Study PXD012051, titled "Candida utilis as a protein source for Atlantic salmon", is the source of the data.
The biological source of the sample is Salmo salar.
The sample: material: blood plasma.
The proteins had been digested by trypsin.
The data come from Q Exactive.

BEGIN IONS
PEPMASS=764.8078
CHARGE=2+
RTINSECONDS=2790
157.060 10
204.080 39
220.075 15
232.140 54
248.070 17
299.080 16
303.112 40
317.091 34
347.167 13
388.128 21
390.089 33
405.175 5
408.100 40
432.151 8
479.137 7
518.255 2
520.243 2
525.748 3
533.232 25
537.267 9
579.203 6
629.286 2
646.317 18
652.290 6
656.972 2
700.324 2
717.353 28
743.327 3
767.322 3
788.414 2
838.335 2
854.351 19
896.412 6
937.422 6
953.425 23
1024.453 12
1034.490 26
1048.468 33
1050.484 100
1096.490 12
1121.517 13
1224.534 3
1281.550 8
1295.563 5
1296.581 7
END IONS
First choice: no reliable match